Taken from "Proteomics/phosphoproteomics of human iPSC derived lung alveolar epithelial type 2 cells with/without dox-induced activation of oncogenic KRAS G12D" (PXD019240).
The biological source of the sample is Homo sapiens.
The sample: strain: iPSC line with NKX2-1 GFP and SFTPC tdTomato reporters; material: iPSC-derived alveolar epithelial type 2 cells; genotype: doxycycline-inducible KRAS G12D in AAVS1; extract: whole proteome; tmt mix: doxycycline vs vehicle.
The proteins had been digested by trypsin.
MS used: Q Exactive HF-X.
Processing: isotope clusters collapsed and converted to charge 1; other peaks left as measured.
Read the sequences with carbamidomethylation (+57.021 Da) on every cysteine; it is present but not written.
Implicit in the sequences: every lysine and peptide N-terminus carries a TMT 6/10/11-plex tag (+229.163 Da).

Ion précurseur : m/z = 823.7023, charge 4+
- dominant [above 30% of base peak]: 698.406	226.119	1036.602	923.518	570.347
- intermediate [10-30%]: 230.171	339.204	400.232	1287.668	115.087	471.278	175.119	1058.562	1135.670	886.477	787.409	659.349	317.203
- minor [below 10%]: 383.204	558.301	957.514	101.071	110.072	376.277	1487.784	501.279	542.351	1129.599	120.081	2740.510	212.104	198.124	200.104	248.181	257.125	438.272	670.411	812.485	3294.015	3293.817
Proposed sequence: SPGVQPQLVLGGAAQTASLGTATAVQTGTPQR - almost certain
Modified residues: only the fixed ones
Formula: C138[13C]4H240N41[15N]O47
Intensity explained: 88%
Cleavages seen: 19 of 31
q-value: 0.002
Taxon: Homo sapiens
Observed mass: 3290.780 Da
Order not fixed by the main ion series: P2-G3, P6-Q7, L10-A17, S18-L19, G20-T21, P30-Q31
Peak labels: imm Q at 101.07; y1 at 175.12; int(QP-CO) at 198.12; int(AQ) at 200.10; int(QP) at 226.12; cleaved tag at 230.17; int(GGAA) at 257.13; b1 at 317.20; int(PQL) at 339.20; y3-NH3 at 383.20; y3 at 400.23; int(PQLV) at 438.27; b3 at 471.28; y4 at 501.28; a4 at 542.35; y5 at 558.30; b4 at 570.35; y6 at 659.35; a5 at 670.41; b5 at 698.41; y7 at 787.41; y8 at 886.48; b7 at 923.52; y9 at 957.51; b8 at 1036.60; y10 at 1058.56; y11 at 1129.60; b9 at 1135.67; y13 at 1287.67; y15 at 1487.78